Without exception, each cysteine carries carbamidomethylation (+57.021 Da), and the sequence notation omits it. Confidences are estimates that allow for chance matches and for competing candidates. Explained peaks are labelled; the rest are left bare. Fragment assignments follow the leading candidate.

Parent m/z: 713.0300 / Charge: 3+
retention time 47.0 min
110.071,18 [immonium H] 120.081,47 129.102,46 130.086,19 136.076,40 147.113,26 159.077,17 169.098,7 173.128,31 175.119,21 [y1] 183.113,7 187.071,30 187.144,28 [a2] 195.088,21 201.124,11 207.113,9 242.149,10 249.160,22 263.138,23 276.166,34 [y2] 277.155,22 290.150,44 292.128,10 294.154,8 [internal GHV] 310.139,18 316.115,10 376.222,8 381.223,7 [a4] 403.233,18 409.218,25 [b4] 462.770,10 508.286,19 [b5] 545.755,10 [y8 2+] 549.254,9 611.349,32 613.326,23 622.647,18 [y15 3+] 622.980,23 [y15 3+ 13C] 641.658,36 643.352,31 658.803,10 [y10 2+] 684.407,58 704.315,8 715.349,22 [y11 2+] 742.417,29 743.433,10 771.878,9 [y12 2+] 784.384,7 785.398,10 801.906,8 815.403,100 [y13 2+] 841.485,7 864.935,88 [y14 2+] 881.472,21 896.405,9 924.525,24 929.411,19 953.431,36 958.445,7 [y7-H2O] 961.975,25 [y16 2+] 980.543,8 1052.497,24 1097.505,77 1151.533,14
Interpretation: TLGHVSLLPENDRWNETR, probability 99%
Elemental formula: C92H145N29O30
Source protein: ATP-dependent zinc metalloprotease YME1L1 (YME1L1, Q96TA2)
Protein positions: 627-644
Order not shown by the fragments: T1-L2, P9-E10, N11-E16

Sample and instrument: The sample originates from Homo sapiens. The spectra were recorded with HCD fragmentation.